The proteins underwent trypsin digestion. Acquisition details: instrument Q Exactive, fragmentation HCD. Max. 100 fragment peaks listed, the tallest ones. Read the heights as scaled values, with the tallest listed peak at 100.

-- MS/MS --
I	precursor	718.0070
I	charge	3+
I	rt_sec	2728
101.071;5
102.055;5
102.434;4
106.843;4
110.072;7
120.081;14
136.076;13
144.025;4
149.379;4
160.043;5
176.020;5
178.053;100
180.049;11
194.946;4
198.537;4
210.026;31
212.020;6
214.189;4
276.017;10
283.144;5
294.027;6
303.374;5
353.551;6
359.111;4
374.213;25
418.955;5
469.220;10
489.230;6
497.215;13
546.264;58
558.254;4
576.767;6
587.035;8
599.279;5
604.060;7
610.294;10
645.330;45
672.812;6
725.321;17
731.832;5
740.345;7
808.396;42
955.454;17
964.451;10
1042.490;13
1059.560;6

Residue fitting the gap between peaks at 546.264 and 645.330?
Measured gap 99.066 versus residue mass 99.068: a match to valine (V).

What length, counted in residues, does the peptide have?
The peptide is 19 residues long.

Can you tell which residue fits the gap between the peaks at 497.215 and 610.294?
The peaks are 113.079 apart, matching leucine or isoleucine (L/I) with residue mass 113.084.

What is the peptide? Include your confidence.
{"(pyro)-QFTHIDKEQSFYVGDAAGR": "99%"}

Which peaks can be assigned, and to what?
374.213 is y4, 546.264 is y6 +GD, 645.330 is y7 +V, 808.396 is y8 +Y, 955.454 is y9 +F, 1042.490 is y10 +S, 497.215 is b4, 610.294 is b5 +I, 725.321 is b6 +D, 599.279 is b10(2+), 672.812 is b11(2+) +F, 576.767 is y11-H2O(2+), 964.451 is b8-H2O, 469.220 is a4, 101.071 is imm Q, 102.055 is imm E, 110.072 is imm H, 120.081 is imm F, 136.076 is imm Y

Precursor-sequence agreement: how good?
The error is -1.4 ppm relative to the theoretical m/z of 718.0080.

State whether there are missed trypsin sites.
Count: 1. Location: after K7.